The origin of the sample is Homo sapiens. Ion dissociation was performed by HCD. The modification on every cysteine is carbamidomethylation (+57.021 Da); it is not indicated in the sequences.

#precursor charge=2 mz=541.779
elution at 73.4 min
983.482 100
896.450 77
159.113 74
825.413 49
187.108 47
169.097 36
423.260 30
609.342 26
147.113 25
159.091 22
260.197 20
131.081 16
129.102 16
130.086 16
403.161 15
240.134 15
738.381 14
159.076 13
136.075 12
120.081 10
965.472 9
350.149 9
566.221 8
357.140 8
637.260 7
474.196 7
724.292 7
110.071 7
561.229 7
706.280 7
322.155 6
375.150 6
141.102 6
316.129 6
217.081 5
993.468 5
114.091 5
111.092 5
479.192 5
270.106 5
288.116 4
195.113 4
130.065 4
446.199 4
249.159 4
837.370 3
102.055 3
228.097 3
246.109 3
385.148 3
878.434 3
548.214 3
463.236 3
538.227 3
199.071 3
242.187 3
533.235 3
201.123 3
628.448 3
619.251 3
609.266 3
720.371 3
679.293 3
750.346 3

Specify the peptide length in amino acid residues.
The peptide has 9 residues.

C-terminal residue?
Lysine, written K.

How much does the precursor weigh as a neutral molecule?
A neutral mass of 1081.543 Da follows from (m/z − 1.00728) × 2.

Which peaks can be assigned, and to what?
147.113: y1+ +K | 260.197: y2+ +L | 423.260: y3+ +Y | 609.342: y4+ +W | 738.381: y5+ +E | 825.413: y6+ +S | 896.450: y7+ +A | 983.482: y8+ +S | 187.108: b2+ +VS | 129.102: y1-H2O+ | 130.086: y1-NH3+ | 242.187: y2-H2O+ | 720.371: y5-H2O+ | 878.434: y7-H2O+ | 965.472: y8-H2O+ | 169.097: b2-H2O+ | 240.134: b3-H2O+ | 159.113: a2+ | 131.081: internal-SA-CO | 159.076: internal-SA | 199.071: internal-SE-H2O | 217.081: internal-SE | 228.097: internal-SAS-H2O | 246.109: internal-SAS | 316.129: internal-EW | 322.155: internal-WY-CO | 350.149: internal-WY | 375.150: internal-SASE | 385.148: internal-SEW-H2O | 403.161: internal-SEW | 463.236: internal-WYL | 474.196: internal-ASEW | 479.192: internal-EWY | 566.221: internal-SEWY | 102.055: E immonium | 136.075: Y immonium | 159.091: W immonium

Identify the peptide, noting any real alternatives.
VSASEWYLK
P(correct): 99%

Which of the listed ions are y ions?
y1, y2, y3, y4, y5, y6, y7 and y8.

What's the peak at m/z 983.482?
The signal at m/z 983.482 corresponds to y8+, namely the last 8 residues (SASEWYLK), charge 1+.

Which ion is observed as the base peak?
The signal at m/z 983.482 corresponds to y8+, namely the last 8 residues (SASEWYLK), charge 1+.

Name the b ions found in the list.
b2.